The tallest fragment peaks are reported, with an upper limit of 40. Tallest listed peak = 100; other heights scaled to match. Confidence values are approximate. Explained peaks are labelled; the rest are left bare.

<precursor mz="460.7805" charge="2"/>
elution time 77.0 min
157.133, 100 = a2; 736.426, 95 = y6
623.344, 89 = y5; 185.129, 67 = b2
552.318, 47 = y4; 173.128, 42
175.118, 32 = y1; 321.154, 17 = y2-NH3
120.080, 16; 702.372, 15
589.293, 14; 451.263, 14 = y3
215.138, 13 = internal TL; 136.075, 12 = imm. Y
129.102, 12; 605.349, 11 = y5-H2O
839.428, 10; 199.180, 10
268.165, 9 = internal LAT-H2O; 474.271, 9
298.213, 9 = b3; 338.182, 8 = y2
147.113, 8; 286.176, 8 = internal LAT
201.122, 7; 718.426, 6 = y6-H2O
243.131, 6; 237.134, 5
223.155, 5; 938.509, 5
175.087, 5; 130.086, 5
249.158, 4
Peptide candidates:
#1 ALLATLYR, 0.99
Modified residues: none; Elemental formula: C43H73N11O11; Monoisotopic mass: 919.5491 Da; Precursor error: -2.9 ppm; Cleavages seen: 6 of 7; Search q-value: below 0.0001; Protein match: Protein unc-45 homolog B (Unc45b, D4A8U9); Location: 40-47; Protein's organism: Rattus norvegicus

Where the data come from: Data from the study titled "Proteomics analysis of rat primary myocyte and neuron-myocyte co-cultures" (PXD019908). The sample was prepared from Rattus norvegicus. The protease used was trypsin. Instrument for these spectra: Q Exactive.